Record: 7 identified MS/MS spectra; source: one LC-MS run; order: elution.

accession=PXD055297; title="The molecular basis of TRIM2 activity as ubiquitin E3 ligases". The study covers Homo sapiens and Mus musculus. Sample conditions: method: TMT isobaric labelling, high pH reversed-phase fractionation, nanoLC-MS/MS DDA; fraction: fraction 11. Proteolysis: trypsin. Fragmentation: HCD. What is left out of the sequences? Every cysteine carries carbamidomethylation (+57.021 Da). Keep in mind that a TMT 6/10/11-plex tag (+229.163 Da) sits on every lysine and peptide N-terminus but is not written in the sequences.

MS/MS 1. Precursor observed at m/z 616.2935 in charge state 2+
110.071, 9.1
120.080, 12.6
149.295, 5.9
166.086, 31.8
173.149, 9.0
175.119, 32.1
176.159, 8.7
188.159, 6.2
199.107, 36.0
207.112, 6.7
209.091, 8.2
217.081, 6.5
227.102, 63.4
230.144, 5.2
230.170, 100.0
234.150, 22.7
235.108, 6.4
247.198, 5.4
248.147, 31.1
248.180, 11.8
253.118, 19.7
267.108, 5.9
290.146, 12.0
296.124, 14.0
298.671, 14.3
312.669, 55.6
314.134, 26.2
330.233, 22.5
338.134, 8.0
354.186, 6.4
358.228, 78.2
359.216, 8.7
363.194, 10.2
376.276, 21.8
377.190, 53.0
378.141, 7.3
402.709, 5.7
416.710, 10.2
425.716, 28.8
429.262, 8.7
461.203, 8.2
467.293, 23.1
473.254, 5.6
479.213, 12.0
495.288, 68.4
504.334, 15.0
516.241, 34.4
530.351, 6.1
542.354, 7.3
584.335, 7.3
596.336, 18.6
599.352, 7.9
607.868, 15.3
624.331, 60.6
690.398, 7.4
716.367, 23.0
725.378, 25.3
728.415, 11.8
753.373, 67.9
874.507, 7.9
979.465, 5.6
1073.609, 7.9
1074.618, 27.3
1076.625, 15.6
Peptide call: QHEEPESF - almost certain, 99%
PTMs: only the fixed ones; Bond coverage: 7 of 7; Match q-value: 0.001; Measured neutral mass: 1230.572 Da
Annotated peaks:
110.071, 9.1 imm. H
120.080, 12.6 imm. F
149.295, 5.9 ?
166.086, 31.8 y1
173.149, 9.0 ?
175.119, 32.1 ?
176.159, 8.7 ?
188.159, 6.2 ?
199.107, 36.0 int EP-CO
207.112, 6.7 ?
209.091, 8.2 int EP-H2O
217.081, 6.5 int ES
227.102, 63.4 int EP
230.144, 5.2 ?
230.170, 100.0 tag ion
234.150, 22.7 ?
235.108, 6.4 y2-H2O
247.198, 5.4 ?
248.147, 31.1 ?
248.180, 11.8 ?
253.118, 19.7 y2
267.108, 5.9 int HE
290.146, 12.0 ?
296.124, 14.0 int PES-H2O
298.671, 14.3 ?
312.669, 55.6 ?
314.134, 26.2 int PES
330.233, 22.5 a1
338.134, 8.0 ?
354.186, 6.4 ?
358.228, 78.2 b1
359.216, 8.7 ?
363.194, 10.2 ?
376.276, 21.8 ?
377.190, 53.0 b4++
378.141, 7.3 ?
402.709, 5.7 ?
416.710, 10.2 b5-H2O++
425.716, 28.8 b5++
429.262, 8.7 ?
461.203, 8.2 y4-H2O
467.293, 23.1 a2
473.254, 5.6 ?
479.213, 12.0 y4
495.288, 68.4 b2
504.334, 15.0 ?
516.241, 34.4 ?
530.351, 6.1 ?
542.354, 7.3 ?
584.335, 7.3 ?
596.336, 18.6 a3
599.352, 7.9 ?
607.868, 15.3 ?
624.331, 60.6 b3
690.398, 7.4 ?
716.367, 23.0 ?
725.378, 25.3 a4
728.415, 11.8 ?
753.373, 67.9 b4
874.507, 7.9 ?
979.465, 5.6 b6
1073.609, 7.9 ?
1074.618, 27.3 ?
1076.625, 15.6 ?

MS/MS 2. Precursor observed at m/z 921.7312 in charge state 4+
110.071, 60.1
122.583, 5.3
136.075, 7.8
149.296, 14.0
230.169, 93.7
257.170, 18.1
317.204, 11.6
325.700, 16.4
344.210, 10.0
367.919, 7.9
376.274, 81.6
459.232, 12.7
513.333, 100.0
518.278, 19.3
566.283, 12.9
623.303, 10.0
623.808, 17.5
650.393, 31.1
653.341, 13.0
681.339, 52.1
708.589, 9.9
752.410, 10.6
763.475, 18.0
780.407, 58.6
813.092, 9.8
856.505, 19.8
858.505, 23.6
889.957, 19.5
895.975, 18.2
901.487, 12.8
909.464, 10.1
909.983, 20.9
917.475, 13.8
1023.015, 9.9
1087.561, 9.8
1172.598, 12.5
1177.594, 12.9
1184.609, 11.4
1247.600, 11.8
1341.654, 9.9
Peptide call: NSSYVHGGVDASGKPQEAVYGQNDIHHK isolated at M+2 - highly likely, 85%; else anything else - less likely, 15%
PTMs: only the fixed ones; Bond coverage: 10 of 27; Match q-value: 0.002; Measured neutral mass: 3682.896 Da (M+2 peak)
Annotated peaks:
110.071, 60.1 imm. H
122.583, 5.3 ?
136.075, 7.8 imm. Y
149.296, 14.0 ?
230.169, 93.7 tag ion
257.170, 18.1 y2++
317.204, 11.6 ?
325.700, 16.4 y3++
344.210, 10.0 b1
367.919, 7.9 ?
376.274, 81.6 y1
459.232, 12.7 b6++
513.333, 100.0 y2
518.278, 19.3 b3
566.283, 12.9 ?
623.303, 10.0 b10++
623.808, 17.5 b10++ isotope
650.393, 31.1 y3
653.341, 13.0 a4
681.339, 52.1 b4
708.589, 9.9 ?
752.410, 10.6 a5
763.475, 18.0 y4
780.407, 58.6 b5
813.092, 9.8 y18+++
856.505, 19.8 ?
858.505, 23.6 ?
889.957, 19.5 ?
895.975, 18.2 ?
901.487, 12.8 ?
909.464, 10.1 ?
909.983, 20.9 ?
917.475, 13.8 b6
1023.015, 9.9 ?
1087.561, 9.8 ?
1172.598, 12.5 ?
1177.594, 12.9 ?
1184.609, 11.4 ?
1247.600, 11.8 ?
1341.654, 9.9 ?

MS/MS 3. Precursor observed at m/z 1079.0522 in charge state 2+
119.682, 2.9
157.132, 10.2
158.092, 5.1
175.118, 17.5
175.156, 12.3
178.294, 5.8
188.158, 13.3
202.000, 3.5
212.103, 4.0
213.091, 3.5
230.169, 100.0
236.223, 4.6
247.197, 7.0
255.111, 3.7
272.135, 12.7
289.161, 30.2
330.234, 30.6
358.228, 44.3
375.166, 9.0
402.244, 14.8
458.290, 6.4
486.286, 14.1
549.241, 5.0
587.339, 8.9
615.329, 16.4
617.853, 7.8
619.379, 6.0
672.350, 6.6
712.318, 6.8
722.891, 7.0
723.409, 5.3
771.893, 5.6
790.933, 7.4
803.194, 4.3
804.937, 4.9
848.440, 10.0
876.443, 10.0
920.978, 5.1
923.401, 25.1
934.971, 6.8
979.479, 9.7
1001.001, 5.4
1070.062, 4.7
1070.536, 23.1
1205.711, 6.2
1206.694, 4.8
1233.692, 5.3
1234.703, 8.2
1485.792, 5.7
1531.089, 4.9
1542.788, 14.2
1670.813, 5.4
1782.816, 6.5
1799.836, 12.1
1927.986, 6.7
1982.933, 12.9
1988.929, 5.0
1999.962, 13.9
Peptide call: QQEGGFKPNYMENR isolated at M+1 - almost certain, 99%
PTMs: only the fixed ones; Bond coverage: 9 of 13; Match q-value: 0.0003; Measured neutral mass: 2156.090 Da (M+1 peak)
Annotated peaks:
119.682, 2.9 ?
157.132, 10.2 ?
158.092, 5.1 y1-NH3
175.118, 17.5 y1
175.156, 12.3 ?
178.294, 5.8 ?
188.158, 13.3 ?
202.000, 3.5 ?
212.103, 4.0 ?
213.091, 3.5 ?
230.169, 100.0 tag ion
236.223, 4.6 ?
247.197, 7.0 ?
255.111, 3.7 ?
272.135, 12.7 y2-NH3
289.161, 30.2 y2
330.234, 30.6 a1
358.228, 44.3 b1
375.166, 9.0 int PNY
402.244, 14.8 ?
458.290, 6.4 a2
486.286, 14.1 b2
549.241, 5.0 y4
587.339, 8.9 a3
615.329, 16.4 b3
617.853, 7.8 ?
619.379, 6.0 int GGFK
672.350, 6.6 b4
712.318, 6.8 ?
722.891, 7.0 ?
723.409, 5.3 ?
771.893, 5.6 ?
790.933, 7.4 ?
803.194, 4.3 ?
804.937, 4.9 ?
848.440, 10.0 a6
876.443, 10.0 b6
920.978, 5.1 ?
923.401, 25.1 y7
934.971, 6.8 ?
979.479, 9.7 ?
1001.001, 5.4 ?
1070.062, 4.7 ?
1070.536, 23.1 ?
1205.711, 6.2 ?
1206.694, 4.8 ?
1233.692, 5.3 b7
1234.703, 8.2 b7 isotope
1485.792, 5.7 ?
1531.089, 4.9 ?
1542.788, 14.2 ?
1670.813, 5.4 y12
1782.816, 6.5 ?
1799.836, 12.1 ?
1927.986, 6.7 ?
1982.933, 12.9 ?
1988.929, 5.0 ?
1999.962, 13.9 ?

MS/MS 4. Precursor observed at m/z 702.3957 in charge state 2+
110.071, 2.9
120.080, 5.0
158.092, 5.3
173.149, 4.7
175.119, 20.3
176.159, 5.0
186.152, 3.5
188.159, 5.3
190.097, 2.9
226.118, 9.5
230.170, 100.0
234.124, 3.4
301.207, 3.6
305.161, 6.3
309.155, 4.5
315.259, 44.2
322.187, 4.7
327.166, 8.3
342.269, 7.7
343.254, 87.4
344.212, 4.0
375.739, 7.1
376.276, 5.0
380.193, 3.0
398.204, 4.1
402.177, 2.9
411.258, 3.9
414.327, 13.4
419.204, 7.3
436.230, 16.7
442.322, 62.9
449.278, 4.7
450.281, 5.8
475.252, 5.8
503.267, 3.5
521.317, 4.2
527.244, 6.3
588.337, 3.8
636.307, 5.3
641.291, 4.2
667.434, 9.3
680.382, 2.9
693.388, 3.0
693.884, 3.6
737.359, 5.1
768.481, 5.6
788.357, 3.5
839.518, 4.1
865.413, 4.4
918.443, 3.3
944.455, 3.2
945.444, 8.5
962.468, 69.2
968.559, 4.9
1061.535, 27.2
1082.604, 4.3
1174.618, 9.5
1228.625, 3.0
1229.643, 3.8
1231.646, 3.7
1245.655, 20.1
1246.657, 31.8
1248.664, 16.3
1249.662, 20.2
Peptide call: IVPQTAENFR - almost certain, 99%
PTMs: only the fixed ones; Bond coverage: 9 of 9; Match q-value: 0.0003; Measured neutral mass: 1402.777 Da
Annotated peaks:
110.071, 2.9 ?
120.080, 5.0 imm. F
158.092, 5.3 y1-NH3
173.149, 4.7 ?
175.119, 20.3 y1
176.159, 5.0 ?
186.152, 3.5 ?
188.159, 5.3 ?
190.097, 2.9 ?
226.118, 9.5 int PQ
230.170, 100.0 tag ion
234.124, 3.4 ?
301.207, 3.6 ?
305.161, 6.3 y2-NH3
309.155, 4.5 int PQT-H2O
315.259, 44.2 a1
322.187, 4.7 y2
327.166, 8.3 int PQT
342.269, 7.7 ?
343.254, 87.4 b1
344.212, 4.0 ?
375.739, 7.1 ?
376.276, 5.0 ?
380.193, 3.0 ?
398.204, 4.1 int PQTA
402.177, 2.9 ?
411.258, 3.9 ?
414.327, 13.4 a2
419.204, 7.3 y3-NH3
436.230, 16.7 y3
442.322, 62.9 b2
449.278, 4.7 ?
450.281, 5.8 ?
475.252, 5.8 ?
503.267, 3.5 ?
521.317, 4.2 ?
527.244, 6.3 int PQTAE
588.337, 3.8 ?
636.307, 5.3 y5
641.291, 4.2 int PQTAEN
667.434, 9.3 b4
680.382, 2.9 ?
693.388, 3.0 parent-H2O++
693.884, 3.6 parent-NH3++
737.359, 5.1 y6
768.481, 5.6 b5
788.357, 3.5 ?
839.518, 4.1 b6
865.413, 4.4 y7
918.443, 3.3 ?
944.455, 3.2 y8-H2O
945.444, 8.5 y8-NH3
962.468, 69.2 y8
968.559, 4.9 b7
1061.535, 27.2 y9
1082.604, 4.3 b8
1174.618, 9.5 ?
1228.625, 3.0 ?
1229.643, 3.8 ?
1231.646, 3.7 ?
1245.655, 20.1 ?
1246.657, 31.8 ?
1248.664, 16.3 ?
1249.662, 20.2 ?

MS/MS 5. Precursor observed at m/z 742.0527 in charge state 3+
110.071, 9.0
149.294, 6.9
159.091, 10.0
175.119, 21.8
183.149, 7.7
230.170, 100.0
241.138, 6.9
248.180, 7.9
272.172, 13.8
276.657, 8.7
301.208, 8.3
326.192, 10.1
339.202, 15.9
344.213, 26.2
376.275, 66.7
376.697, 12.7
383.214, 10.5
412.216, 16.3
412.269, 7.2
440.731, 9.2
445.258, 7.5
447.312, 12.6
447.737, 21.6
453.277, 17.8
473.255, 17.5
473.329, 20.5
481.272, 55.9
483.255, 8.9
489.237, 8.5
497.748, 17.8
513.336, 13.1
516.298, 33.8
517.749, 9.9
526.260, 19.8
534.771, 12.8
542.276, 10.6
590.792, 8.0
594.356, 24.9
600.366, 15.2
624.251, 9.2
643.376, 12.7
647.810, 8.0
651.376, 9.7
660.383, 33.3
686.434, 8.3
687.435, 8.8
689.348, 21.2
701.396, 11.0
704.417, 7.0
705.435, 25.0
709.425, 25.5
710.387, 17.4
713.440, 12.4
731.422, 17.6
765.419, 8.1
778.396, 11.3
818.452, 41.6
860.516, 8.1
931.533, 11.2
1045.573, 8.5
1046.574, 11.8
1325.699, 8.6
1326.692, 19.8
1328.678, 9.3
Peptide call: NHLGNNDGQNLSAPLQFR - almost certain, 99%
PTMs: only the fixed ones; Bond coverage: 13 of 17; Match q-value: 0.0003; Measured neutral mass: 2223.136 Da
Annotated peaks:
110.071, 9.0 imm. H
149.294, 6.9 ?
159.091, 10.0 ?
175.119, 21.8 y1
183.149, 7.7 ?
230.170, 100.0 tag ion
241.138, 6.9 b2++
248.180, 7.9 ?
272.172, 13.8 ?
276.657, 8.7 ?
301.208, 8.3 ?
326.192, 10.1 b4++
339.202, 15.9 int PLQ
344.213, 26.2 b1
376.275, 66.7 ?
376.697, 12.7 ?
383.214, 10.5 b5++
412.216, 16.3 ?
412.269, 7.2 ?
440.731, 9.2 ?
445.258, 7.5 ?
447.312, 12.6 ?
447.737, 21.6 ?
453.277, 17.8 a2
473.255, 17.5 ?
473.329, 20.5 ?
481.272, 55.9 b2
483.255, 8.9 ?
489.237, 8.5 b7-NH3++
497.748, 17.8 b7++
513.336, 13.1 ?
516.298, 33.8 ?
517.749, 9.9 b8-NH3++
526.260, 19.8 b8++
534.771, 12.8 ?
542.276, 10.6 ?
590.792, 8.0 ?
594.356, 24.9 b3
600.366, 15.2 ?
624.251, 9.2 ?
643.376, 12.7 ?
647.810, 8.0 ?
651.376, 9.7 b4
660.383, 33.3 y5
686.434, 8.3 ?
687.435, 8.8 ?
689.348, 21.2 ?
701.396, 11.0 ?
704.417, 7.0 ?
705.435, 25.0 ?
709.425, 25.5 ?
710.387, 17.4 ?
713.440, 12.4 ?
731.422, 17.6 y6
765.419, 8.1 b5
778.396, 11.3 ?
818.452, 41.6 y7
860.516, 8.1 ?
931.533, 11.2 y8
1045.573, 8.5 y9
1046.574, 11.8 ?
1325.699, 8.6 ?
1326.692, 19.8 ?
1328.678, 9.3 ?

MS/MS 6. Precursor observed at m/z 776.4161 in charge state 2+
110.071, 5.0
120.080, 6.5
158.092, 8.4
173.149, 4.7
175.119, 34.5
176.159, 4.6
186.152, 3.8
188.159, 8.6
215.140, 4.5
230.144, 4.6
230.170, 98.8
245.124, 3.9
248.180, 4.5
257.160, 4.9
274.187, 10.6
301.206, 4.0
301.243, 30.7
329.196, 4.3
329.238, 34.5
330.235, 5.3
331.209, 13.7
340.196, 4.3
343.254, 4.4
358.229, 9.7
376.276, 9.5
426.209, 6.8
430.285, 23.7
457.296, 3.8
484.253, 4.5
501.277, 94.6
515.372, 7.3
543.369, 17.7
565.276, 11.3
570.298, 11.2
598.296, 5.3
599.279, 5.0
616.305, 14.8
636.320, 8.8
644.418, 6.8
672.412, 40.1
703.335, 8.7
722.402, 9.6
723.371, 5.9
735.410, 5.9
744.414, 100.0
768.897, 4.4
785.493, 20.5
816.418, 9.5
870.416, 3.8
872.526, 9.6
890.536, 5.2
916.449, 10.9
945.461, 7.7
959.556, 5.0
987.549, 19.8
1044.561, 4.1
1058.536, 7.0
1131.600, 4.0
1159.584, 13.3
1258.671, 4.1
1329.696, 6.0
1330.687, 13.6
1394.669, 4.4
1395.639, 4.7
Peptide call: VTLELSN[Deamidated]GSM[Oxidation]VR - almost certain, 99%
PTMs: deamidation on N7 and oxidation on M10; Bond coverage: 10 of 11; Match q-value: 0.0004; Measured neutral mass: 1550.818 Da
Annotated peaks:
110.071, 5.0 ?
120.080, 6.5 ?
158.092, 8.4 y1-NH3
173.149, 4.7 ?
175.119, 34.5 y1
176.159, 4.6 ?
186.152, 3.8 ?
188.159, 8.6 ?
215.140, 4.5 ?
230.144, 4.6 ?
230.170, 98.8 tag ion
245.124, 3.9 ?
248.180, 4.5 ?
257.160, 4.9 y2-NH3
274.187, 10.6 y2
301.206, 4.0 ?
301.243, 30.7 a1
329.196, 4.3 ?
329.238, 34.5 b1
330.235, 5.3 ?
331.209, 13.7 ?
340.196, 4.3 ?
343.254, 4.4 ?
358.229, 9.7 ?
376.276, 9.5 ?
426.209, 6.8 ?
430.285, 23.7 b2
457.296, 3.8 ?
484.253, 4.5 ?
501.277, 94.6 y5-CH4SO
515.372, 7.3 a3
543.369, 17.7 b3
565.276, 11.3 y5
570.298, 11.2 ?
598.296, 5.3 ?
599.279, 5.0 ?
616.305, 14.8 y6-CH4SO
636.320, 8.8 ?
644.418, 6.8 a4
672.412, 40.1 b4
703.335, 8.7 y7-CH4SO
722.402, 9.6 ?
723.371, 5.9 ?
735.410, 5.9 ?
744.414, 100.0 parent-CH4SO++
768.897, 4.4 ?
785.493, 20.5 b5
816.418, 9.5 y8-CH4SO
870.416, 3.8 ?
872.526, 9.6 b6
890.536, 5.2 ?
916.449, 10.9 ?
945.461, 7.7 y9-CH4SO
959.556, 5.0 a7
987.549, 19.8 b7
1044.561, 4.1 ?
1058.536, 7.0 ?
1131.600, 4.0 b9
1159.584, 13.3 ?
1258.671, 4.1 ?
1329.696, 6.0 ?
1330.687, 13.6 ?
1394.669, 4.4 ?
1395.639, 4.7 ?

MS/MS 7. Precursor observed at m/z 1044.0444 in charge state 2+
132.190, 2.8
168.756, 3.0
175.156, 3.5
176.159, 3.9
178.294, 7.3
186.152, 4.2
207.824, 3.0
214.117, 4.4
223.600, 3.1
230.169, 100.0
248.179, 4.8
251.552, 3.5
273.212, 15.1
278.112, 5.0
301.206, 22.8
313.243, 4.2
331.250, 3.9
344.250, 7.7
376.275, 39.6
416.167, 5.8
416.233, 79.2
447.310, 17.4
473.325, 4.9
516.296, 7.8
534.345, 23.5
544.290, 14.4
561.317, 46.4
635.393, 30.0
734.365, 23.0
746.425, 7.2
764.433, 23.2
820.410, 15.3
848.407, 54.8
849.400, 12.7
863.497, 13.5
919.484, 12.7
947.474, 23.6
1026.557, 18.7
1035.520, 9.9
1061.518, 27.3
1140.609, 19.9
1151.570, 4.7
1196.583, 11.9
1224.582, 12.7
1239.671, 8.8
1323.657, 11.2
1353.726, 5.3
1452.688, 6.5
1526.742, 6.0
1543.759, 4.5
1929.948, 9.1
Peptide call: ADQW[Trp->Kynurenin]NVNYVETSAK - highly likely, 90%
PTMs: oxidation to kynurenine on W4; Bond coverage: 13 of 13; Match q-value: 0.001; Measured neutral mass: 2086.074 Da
Annotated peaks:
132.190, 2.8 ?
168.756, 3.0 ?
175.156, 3.5 ?
176.159, 3.9 ?
178.294, 7.3 ?
186.152, 4.2 ?
207.824, 3.0 ?
214.117, 4.4 int NV
223.600, 3.1 ?
230.169, 100.0 tag ion
248.179, 4.8 ?
251.552, 3.5 ?
273.212, 15.1 a1
278.112, 5.0 int NY
301.206, 22.8 b1
313.243, 4.2 ?
331.250, 3.9 ?
344.250, 7.7 ?
376.275, 39.6 y1
416.167, 5.8 ?
416.233, 79.2 b2
447.310, 17.4 y2
473.325, 4.9 ?
516.296, 7.8 a3
534.345, 23.5 y3
544.290, 14.4 b3
561.317, 46.4 ?
635.393, 30.0 y4
734.365, 23.0 b4
746.425, 7.2 y5-H2O
764.433, 23.2 y5
820.410, 15.3 a5
848.407, 54.8 b5
849.400, 12.7 ?
863.497, 13.5 y6
919.484, 12.7 a6
947.474, 23.6 b6
1026.557, 18.7 y7
1035.520, 9.9 parent-NH3++
1061.518, 27.3 b7
1140.609, 19.9 y8
1151.570, 4.7 ?
1196.583, 11.9 a8
1224.582, 12.7 b8
1239.671, 8.8 y9
1323.657, 11.2 b9
1353.726, 5.3 y10
1452.688, 6.5 b10
1526.742, 6.0 ?
1543.759, 4.5 ?
1929.948, 9.1 ?